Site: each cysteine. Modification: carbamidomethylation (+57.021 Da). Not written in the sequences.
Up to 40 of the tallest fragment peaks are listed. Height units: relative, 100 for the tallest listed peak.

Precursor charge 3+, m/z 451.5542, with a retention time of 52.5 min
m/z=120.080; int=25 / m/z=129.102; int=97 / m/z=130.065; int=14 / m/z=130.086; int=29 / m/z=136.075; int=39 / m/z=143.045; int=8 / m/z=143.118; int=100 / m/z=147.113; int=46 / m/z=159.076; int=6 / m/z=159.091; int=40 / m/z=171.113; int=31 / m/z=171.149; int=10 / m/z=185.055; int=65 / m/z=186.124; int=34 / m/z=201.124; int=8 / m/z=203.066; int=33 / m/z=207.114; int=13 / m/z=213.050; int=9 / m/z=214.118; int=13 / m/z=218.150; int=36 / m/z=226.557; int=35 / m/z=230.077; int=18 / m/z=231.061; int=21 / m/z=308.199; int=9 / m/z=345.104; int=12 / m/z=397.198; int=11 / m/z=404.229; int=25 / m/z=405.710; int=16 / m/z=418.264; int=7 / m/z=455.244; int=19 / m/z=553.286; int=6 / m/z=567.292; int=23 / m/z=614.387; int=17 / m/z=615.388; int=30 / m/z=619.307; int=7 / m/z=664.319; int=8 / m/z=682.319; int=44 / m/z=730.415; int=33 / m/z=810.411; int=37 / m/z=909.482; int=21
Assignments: 147.113 [y1 +K], 218.150 [y2 +A], 404.229 [y3 +W], 567.292 [y4 +Y], 682.319 [y5 +D], 810.411 [y6 +K], 405.710 [y6^2], 909.482 [y7 +V], 455.244 [y7^2], 619.307 [y10^2 +DNV], 231.061 [b2 +DD], 345.104 [b3 +N], 129.102 [y1-H2O], 130.086 [y1-NH3], 201.124 [y2-NH3], 397.198 [y6-NH3^2], 553.286 [y9-NH3^2], 213.050 [b2-H2O], 203.066 [a2], 186.124 [internal-NV-CO], 214.118 [internal-NV], 230.077 [internal-DN], 136.075 [immonium Y], 159.091 [immonium W]
Proposed peptide: DDNVVKDYWAK
Probability: 99%
PTMs: none
Molecular formula: C61H89N15O20
Calculated mass: 1351.6408 Da
Bonds covered: 10 of 10
Source protein: Peptide ABC transporter substrate-binding protein (CBS1_06675, A0ABX5QSF3)
Species: Fervidobacterium changbaicum
Precursor neutral mass: 1351.641 Da
Specificity: one end was not made by the enzyme

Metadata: Organism: Fervidobacterium changbaicum. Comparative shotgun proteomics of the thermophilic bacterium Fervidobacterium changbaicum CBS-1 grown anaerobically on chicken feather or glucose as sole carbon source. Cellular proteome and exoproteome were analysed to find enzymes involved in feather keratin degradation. Sample conditions: strain: CBS-1; genome: CP026721. Digestion: trypsin. Recorded on Orbitrap Exploris 480.